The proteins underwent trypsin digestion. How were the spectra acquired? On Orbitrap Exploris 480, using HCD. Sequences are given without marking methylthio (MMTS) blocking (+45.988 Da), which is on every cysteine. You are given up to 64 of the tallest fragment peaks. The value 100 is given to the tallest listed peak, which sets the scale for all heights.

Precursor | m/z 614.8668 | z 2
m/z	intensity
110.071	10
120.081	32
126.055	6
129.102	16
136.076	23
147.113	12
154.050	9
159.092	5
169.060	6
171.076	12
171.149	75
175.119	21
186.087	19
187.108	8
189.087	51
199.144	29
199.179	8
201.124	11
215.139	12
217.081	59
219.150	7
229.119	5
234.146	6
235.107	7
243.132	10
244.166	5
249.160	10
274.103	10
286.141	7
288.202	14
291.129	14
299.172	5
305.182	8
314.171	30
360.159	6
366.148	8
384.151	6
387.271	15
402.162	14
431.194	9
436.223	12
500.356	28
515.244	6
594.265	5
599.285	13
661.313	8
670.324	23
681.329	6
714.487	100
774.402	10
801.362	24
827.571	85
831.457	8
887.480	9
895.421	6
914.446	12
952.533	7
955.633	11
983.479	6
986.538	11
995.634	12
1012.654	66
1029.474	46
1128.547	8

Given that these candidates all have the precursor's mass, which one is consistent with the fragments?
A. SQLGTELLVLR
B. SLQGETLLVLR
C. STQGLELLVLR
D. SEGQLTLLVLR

D fits best.

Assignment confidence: 99%
Fragment assignments:
175.119 → y1
186.087 → int. GQ
189.087 → a2
215.139 → int. LT
217.081 → b2
274.103 → b3
288.202 → y2
299.172 → int. GQL
384.151 → b4-H2O
387.271 → y3
402.162 → b4
500.356 → y4
515.244 → b5
714.487 → y6
827.571 → y7
955.633 → y8
995.634 → y9-NH3
1012.654 → y9